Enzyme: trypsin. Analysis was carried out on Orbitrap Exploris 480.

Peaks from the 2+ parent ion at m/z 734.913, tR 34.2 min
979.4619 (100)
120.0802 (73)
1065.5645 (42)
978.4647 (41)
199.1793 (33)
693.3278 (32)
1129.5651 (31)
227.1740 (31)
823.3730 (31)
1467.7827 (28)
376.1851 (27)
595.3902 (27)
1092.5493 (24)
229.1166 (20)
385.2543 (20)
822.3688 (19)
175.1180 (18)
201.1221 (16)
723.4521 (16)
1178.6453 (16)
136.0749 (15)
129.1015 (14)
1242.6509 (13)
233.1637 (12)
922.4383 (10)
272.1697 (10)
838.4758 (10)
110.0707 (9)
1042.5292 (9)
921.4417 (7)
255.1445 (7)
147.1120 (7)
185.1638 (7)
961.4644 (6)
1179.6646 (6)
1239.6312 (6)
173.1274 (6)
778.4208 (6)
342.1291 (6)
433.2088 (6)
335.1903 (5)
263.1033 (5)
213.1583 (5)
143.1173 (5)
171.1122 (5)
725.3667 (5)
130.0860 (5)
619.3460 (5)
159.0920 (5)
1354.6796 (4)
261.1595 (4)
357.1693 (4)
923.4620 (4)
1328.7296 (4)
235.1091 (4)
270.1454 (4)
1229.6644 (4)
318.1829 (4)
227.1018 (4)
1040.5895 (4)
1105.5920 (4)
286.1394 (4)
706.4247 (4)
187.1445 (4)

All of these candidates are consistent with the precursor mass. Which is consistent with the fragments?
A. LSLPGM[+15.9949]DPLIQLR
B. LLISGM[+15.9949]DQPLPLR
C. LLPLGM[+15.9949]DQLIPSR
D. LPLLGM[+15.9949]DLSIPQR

Candidate B. Ion types: b and y; matched: 2 for A, 9 for B, 3 for C and 1 for D.

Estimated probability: 98%
Peak assignments: 175.12: y(1); 199.18: a(2); 227.17: b(2); 385.25: y(3); 595.39: y(5); 706.42: y(6)-NH3; 723.45: y(6); 838.48: y(7); 1042.53: y(9); 1065.56: y(10)-CH4SO; 1129.57: y(10); 1178.65: y(11)-CH4SO; 1242.65: y(11)
Probable co-eluting peptide: LDFIGVEGSNYPR (2+), giving 229.12: b(2); 272.17: y(2); 376.19: b(3); 693.33: y(6); 822.37: y(7); 921.44: y(8); 978.46: y(9)